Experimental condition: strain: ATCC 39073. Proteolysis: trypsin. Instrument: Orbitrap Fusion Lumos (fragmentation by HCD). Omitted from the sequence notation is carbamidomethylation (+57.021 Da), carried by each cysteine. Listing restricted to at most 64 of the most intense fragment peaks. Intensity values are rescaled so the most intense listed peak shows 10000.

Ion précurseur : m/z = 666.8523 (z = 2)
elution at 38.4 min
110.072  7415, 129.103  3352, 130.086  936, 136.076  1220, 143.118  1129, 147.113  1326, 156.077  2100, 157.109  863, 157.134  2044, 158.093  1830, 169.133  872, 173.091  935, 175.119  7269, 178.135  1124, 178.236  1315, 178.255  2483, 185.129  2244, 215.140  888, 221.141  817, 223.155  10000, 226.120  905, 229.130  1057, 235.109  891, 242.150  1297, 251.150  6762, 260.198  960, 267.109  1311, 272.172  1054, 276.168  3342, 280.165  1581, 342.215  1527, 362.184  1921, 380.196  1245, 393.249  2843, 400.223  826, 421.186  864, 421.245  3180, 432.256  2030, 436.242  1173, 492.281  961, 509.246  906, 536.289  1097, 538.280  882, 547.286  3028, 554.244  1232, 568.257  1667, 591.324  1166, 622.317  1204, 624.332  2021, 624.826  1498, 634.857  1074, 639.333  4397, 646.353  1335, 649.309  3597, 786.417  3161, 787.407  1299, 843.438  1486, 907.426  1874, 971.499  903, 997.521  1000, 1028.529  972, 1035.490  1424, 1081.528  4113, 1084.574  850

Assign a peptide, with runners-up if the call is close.
ALLQNM[Oxidation]VDGVTR
Confidence: almost certain

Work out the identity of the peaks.
157.109,y1-H2O
157.134,a2
158.093,y1-NH3
175.119,y1
185.129,b2
276.168,y2
432.256,y4
509.246,y9-H2O 2+
547.286,y5
646.353,y6
786.417,b7
843.438,y8-CH4SO
907.426,y8
971.499,y9-CH4SO
1035.490,y9
1084.574,y10-CH4SO

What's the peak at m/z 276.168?
m/z 276.168, ion y2, the last 2 residues (TR), charge 1+.

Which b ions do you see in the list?
b2 and b7.

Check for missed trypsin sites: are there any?
None present.

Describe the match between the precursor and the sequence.
Calculated m/z: 666.8506; error: +2.5 ppm.